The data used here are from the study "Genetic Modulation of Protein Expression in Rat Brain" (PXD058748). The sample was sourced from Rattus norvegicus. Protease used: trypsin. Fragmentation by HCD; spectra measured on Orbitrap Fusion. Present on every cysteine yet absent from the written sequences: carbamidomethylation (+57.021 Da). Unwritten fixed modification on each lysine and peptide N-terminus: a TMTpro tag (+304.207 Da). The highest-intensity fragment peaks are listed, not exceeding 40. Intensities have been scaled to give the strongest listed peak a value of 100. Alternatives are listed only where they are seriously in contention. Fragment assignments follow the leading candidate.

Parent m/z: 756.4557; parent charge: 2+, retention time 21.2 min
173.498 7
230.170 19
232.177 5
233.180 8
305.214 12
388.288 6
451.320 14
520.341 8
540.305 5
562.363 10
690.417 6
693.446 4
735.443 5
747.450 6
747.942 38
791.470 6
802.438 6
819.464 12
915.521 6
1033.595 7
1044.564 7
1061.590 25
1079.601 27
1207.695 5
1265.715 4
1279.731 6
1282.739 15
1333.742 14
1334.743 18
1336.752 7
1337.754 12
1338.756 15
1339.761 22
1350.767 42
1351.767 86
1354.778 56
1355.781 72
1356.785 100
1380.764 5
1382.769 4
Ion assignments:
y1	451.320
y3	693.446
b2	562.363
b3	690.417
b4	819.464
b6	1061.590
b4-NH3	802.438
b5-NH3	915.521
b6-NH3	1044.564
a4	791.470
a6	1033.595
precursor-H2O(2+)	747.450
precursor-NH3(2+)	747.942
intact tag	305.214
Candidate sequences:
  TRQELEK (very likely)
Modified residues: only the fixed ones; Theoretical neutral mass: 1510.8964 Da; Mass error: +0.3 ppm; Cleavages seen: 4 of 6; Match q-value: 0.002; Organism: Rattus norvegicus; Measured neutral mass: 1510.897 Da